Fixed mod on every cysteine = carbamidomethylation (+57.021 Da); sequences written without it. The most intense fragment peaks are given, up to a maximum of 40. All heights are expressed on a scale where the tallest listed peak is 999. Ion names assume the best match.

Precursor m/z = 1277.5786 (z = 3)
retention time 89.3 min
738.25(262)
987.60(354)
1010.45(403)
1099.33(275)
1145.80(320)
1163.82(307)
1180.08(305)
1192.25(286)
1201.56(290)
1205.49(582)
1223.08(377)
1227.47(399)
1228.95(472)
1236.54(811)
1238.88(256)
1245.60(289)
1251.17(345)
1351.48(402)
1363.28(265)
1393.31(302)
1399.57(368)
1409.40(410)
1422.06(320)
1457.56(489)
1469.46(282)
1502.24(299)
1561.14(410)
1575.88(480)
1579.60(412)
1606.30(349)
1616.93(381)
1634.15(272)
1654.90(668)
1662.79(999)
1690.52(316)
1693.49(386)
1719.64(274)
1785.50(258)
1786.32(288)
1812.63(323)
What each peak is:
987.60	y8
1457.56	y12
1393.31	y24²⁺
1690.52	b15
1236.54	b23²⁺
1422.06	b26²⁺ +ELE
1561.14	b28²⁺ +NY
1662.79	b30²⁺ +GM(+15.99)
1099.33	y9-NH3
Candidate: GSDWLGDQDAIHYMTEQAPASVVELENYGM(+15.99)PFSR selected as M+1
ID confidence: low, 60%
Measured neutral mass: 3829.714 Da (M+1 peak)

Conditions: Cleaved with trypsin. The spectra were recorded with CID fragmentation. Fragment m/z values are accurate only to about 0.5.